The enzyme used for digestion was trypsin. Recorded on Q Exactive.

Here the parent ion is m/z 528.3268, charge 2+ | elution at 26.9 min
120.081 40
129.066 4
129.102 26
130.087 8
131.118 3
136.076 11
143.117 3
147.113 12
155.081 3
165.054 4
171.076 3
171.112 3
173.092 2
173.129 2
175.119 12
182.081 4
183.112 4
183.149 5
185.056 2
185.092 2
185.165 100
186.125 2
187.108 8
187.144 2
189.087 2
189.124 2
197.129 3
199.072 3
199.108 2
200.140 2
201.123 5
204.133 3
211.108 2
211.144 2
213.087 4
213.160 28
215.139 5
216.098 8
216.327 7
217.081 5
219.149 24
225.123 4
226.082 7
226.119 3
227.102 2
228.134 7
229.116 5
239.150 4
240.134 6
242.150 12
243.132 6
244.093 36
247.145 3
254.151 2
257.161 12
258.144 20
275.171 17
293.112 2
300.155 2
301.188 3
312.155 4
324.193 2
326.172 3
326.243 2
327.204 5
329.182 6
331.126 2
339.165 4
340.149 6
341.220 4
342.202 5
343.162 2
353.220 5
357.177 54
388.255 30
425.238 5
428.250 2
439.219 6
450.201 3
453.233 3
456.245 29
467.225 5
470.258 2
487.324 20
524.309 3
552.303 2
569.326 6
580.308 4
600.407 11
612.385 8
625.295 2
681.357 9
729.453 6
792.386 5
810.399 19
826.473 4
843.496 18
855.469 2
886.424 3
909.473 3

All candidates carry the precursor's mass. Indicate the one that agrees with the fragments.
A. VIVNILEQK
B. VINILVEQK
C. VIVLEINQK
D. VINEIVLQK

Candidate D: VINEIVLQK. Matches (b and y ions) = 4 for A, 6 for B, 4 for C and 11 for D.

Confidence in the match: high
Fragment annotation: 129.102 (y1-H2O) | 130.087 (y1-NH3) | 147.113 (y1) | 185.165 (a2) | 213.160 (b2) | 257.161 (y2-H2O) | 258.144 (y2-NH3) | 275.171 (y2) | 324.193 (internal EIV-H2O) | 326.243 (internal IVL) | 327.204 (b3) | 339.165 (internal INE-H2O) | 341.220 (internal VLQ) | 342.202 (internal EIV) | 357.177 (internal INE) | 388.255 (y3) | 428.250 (a4) | 439.219 (b4-NH3) | 456.245 (b4) | 470.258 (internal INEI) | 487.324 (y4) | 552.303 (b5-NH3) | 569.326 (b5) | 600.407 (y5) | 729.453 (y6) | 826.473 (y7-NH3) | 843.496 (y7)
Likely also present: FVETLYER [z=2] - 175.119 (y1) | 247.145 (b2) | 467.225 (y3) | 580.308 (y4) | 681.357 (y5) | 810.399 (y6) | 909.473 (y7)